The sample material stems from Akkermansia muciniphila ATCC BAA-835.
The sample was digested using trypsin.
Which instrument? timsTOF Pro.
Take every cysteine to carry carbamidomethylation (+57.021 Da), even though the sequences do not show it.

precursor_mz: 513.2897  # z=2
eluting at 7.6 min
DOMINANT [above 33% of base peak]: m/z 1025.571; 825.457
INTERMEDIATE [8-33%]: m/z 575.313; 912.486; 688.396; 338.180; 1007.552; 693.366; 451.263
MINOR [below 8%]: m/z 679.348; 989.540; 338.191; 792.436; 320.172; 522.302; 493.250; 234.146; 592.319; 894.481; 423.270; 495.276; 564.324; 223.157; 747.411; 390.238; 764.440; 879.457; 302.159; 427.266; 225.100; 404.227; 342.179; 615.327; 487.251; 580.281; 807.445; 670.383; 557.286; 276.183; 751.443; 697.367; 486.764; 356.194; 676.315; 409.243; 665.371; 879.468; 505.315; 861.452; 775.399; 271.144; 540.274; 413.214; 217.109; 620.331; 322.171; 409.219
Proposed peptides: {"LSHIANGVSK": "confident"}
Mods: none
Elemental formula: C44H76N14O14
Precursor error: -1.7 ppm
Cleavages seen: 9 of 9
Protein: Alpha-glucan phosphorylase (Amuc_0235, B2UMC9)
Protein's organism: Akkermansia muciniphila
Precursor neutral mass: 1024.565 Da
Order not fixed by the main ion series: none
Peak assignments:
| m/z | ion |
|---|---|
| 234.146 | y2 |
| 390.238 | y4 |
| 575.313 | y6 |
| 688.396 | y7 |
| 825.457 | y8 |
| 912.486 | y9 |
| 338.180 | b3 |
| 451.263 | b4 |
| 522.302 | b5 |
| 693.366 | b7 |
| 792.436 | b8 |
| 879.468 | b9 |
| 487.251 | y5-NH3 |
| 670.383 | y7-H2O |
| 807.445 | y8-H2O |
| 404.227 | y8-H2O^2 |
| 894.481 | y9-H2O |
| 320.172 | b3-H2O |
| 775.399 | b8-NH3 |
| 861.452 | b9-H2O |
| 423.270 | a4 |
| 665.371 | a7 |
| 764.440 | a8 |
| 1025.571 | prec |
| 225.100 | internal SH |
| 342.179 | internal ANGV |
| 356.194 | internal IANG |
| 409.219 | internal SHIA |